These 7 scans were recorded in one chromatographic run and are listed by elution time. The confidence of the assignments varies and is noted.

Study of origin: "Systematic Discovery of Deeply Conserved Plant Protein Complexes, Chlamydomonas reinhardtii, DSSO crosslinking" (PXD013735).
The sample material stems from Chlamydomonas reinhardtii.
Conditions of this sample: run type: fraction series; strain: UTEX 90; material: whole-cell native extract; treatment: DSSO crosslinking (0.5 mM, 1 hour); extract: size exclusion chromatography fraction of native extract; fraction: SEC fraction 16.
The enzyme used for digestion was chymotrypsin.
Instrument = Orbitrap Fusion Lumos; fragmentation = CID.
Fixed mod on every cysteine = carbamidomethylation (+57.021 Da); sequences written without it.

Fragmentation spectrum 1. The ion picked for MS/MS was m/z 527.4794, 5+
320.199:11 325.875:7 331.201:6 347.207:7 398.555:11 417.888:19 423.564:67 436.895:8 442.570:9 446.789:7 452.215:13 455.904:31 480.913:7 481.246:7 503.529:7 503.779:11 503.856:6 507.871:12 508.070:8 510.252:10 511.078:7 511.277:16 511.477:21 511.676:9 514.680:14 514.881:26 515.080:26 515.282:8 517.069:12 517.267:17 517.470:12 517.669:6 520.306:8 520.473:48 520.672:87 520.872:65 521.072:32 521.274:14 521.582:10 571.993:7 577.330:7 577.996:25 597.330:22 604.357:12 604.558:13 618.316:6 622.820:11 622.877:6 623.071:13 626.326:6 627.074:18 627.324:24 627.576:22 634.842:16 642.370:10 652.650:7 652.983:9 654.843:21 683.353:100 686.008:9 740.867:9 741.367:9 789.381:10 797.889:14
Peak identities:
mz,ion
683.35,y12++
423.56,b11+++
455.90,y12+++
514.88,precursor-CH4SO^5 M+1
515.08,precursor-CH4SO^5 M+2
597.33,y10++
654.84,y11++
634.84,b11++
521.27,y4+
514.68,precursor-CH4SO^5
797.89,y14++
398.56,y10+++
789.38,y14-NH3++
652.98,y17+++ M+1
741.37,y13++ M+1
740.87,y13++
442.57,b12+++
436.90,y11+++
520.31,b9++
515.28,precursor-CH4SO^5 M+3
481.25,b13+++ M+1
652.65,y17+++
480.91,b13+++
446.79,b8++
577.33,b10++
347.21,b9+++
331.20,y8+++
626.33,b11-NH3++
Interpretation: KKGHKVTIM(ox)NDGDSDKLTKKNPY
Posterior probability: 90%
Chemical formula: C113H189N33O37S; Monoisotopic mass: 2632.3643 Da; Mass error: -1.4 ppm

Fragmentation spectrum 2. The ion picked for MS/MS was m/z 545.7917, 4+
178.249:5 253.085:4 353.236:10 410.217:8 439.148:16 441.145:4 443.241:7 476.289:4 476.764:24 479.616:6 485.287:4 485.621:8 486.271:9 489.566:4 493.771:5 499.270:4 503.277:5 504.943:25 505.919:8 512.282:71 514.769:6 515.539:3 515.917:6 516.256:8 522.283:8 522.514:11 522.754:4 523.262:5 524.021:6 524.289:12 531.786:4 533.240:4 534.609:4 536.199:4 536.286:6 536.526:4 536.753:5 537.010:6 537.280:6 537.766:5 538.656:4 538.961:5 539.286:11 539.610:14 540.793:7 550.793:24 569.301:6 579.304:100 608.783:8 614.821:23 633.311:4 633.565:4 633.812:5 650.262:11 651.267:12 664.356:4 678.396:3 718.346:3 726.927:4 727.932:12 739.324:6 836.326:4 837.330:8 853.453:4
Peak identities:
mz,ion
579.30,y16++
512.28,b11++
476.76,b10++
550.79,y15++
614.82,y17++
410.22,y17+++
522.28,y14++
443.24,y18+++
540.79,b12++
569.30,b13++
503.28,b11-H2O++
493.77,y13++
499.27,y20+++
664.36,y18++
531.79,b12-H2O++
853.45,b9+
Interpretation: ASLRADAPAVAGGGGGGAAAGAGKKAA
Posterior probability: 90%
Chemical formula: C90H154N32O31; Monoisotopic mass: 2179.1458 Da; Mass error: -3.7 ppm; From protein: 3-beta hydroxysteroid dehydrogenase/isomerase domain-containing protein (CHLRE_12g518650v5, A8J664); Protein's organism: Chlamydomonas reinhardtii

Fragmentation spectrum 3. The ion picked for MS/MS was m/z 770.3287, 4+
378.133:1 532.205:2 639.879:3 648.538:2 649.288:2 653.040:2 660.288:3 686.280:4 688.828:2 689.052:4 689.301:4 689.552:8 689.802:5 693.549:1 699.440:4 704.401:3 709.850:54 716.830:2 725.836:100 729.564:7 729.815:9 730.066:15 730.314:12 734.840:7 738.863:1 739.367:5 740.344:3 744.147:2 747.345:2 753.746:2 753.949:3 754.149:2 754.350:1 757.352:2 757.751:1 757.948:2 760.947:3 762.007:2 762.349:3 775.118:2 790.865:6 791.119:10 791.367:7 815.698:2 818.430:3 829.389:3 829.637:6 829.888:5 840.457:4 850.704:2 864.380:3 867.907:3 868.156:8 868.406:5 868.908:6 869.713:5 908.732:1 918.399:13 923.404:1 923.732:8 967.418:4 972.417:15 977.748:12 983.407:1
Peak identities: none
Interpretation: not identified

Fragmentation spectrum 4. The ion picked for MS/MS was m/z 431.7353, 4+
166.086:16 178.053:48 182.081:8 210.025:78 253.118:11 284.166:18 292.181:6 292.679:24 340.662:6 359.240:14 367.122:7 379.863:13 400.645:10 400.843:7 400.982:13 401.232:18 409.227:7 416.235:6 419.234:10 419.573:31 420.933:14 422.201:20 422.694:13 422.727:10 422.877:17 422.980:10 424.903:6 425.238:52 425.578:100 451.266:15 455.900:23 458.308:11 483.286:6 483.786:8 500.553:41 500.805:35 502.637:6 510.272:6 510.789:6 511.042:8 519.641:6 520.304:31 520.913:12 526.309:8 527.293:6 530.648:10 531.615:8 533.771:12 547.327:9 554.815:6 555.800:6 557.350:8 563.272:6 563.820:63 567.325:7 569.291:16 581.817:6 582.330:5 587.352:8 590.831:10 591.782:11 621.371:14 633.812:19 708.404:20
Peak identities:
mz,ion
455.90,b13+++
633.81,b12++
422.88,b12+++
569.29,b11++
359.24,y3+
379.86,b11+++
533.77,b10++
458.31,y4+
587.35,y5+
531.62,b15+++
Interpretation: REEPRNAAAAAEVARL
Posterior probability: 80%
Lower-ranked matches: anything else - 20%

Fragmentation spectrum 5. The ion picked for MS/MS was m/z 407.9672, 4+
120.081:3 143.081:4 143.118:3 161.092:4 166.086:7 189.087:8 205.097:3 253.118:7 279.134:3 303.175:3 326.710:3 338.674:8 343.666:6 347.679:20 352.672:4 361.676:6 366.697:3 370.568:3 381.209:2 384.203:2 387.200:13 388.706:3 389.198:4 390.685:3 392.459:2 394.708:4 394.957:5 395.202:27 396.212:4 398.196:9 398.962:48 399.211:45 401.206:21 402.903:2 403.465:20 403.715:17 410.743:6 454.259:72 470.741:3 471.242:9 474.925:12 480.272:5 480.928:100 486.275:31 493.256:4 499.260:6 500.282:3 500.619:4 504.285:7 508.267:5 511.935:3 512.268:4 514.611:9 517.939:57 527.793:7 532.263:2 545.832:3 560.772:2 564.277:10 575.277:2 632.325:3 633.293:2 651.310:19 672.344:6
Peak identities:
mz,ion
480.93,y13+++
454.26,y8++
403.47,precursor-H2O++++
403.72,precursor-NH3++++
387.20,int GKNS
514.61,y14+++
189.09,b2+
166.09,y1+
527.79,y9++
410.74,y7++
361.68,b7++
352.67,b7-H2O++
161.09,a2+
279.13,b6-H2O++
303.18,y8+++
120.08,Imm-F
575.28,b6+
381.21,y10+++
Interpretation: STGKNSFSGLARRTF
Posterior probability: 90%
Chemical formula: C70H113N23O22; Monoisotopic mass: 1627.8431 Da; Mass error: -2.1 ppm; From protein: Fe-assimilating protein 1 (h43, Q9LD42); Protein's organism: Chlamydomonas reinhardtii

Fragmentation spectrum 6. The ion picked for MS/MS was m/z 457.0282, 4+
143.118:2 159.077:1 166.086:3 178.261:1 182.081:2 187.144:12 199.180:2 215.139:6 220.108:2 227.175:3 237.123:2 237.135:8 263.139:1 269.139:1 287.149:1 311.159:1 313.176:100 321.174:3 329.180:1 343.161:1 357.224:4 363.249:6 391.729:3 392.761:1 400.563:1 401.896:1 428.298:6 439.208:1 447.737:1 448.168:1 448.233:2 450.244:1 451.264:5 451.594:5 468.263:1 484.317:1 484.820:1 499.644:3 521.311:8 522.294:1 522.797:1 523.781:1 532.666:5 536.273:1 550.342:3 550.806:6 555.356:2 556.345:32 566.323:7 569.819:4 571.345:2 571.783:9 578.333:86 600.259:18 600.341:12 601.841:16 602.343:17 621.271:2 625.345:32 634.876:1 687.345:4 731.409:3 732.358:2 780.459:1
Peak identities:
mz,ion
556.35,y16+++
187.14,y3++
532.67,y15+++
499.64,y14+++
227.18,y2-H2O+
555.36,y10++
329.18,b4+
159.08,b2+
484.82,y8++ M+1
484.32,y8++
Interpretation: SAAVSKTAAAPIERVKLL
Posterior probability: 50%
Lower-ranked matches: anything else - 50%

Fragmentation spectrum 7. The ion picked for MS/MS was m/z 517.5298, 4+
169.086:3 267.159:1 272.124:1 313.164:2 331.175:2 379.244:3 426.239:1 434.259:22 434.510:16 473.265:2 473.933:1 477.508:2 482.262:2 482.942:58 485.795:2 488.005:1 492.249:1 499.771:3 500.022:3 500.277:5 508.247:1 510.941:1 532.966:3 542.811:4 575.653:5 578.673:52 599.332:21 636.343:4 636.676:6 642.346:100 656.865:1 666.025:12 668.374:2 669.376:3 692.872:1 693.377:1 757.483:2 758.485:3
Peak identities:
mz,ion
642.35,y17+++
599.33,y16+++
666.03,y18+++
575.65,y15+++
500.28,y18++++ M+2
542.81,y10++
532.97,y14+++
499.77,y18++++
500.02,y18++++ M+1
272.12,b3+
492.25,b9++
656.87,y12++
Interpretation: AAEAQQRLDPIAEKAKAAW
Posterior probability: 90%
Chemical formula: C91H147N27O28; Monoisotopic mass: 2066.0909 Da; Mass error: -0.4 ppm; From protein: Uncharacterized protein (CHLRE_12g558600v5, A0A2K3D5P3); Protein's organism: Chlamydomonas reinhardtii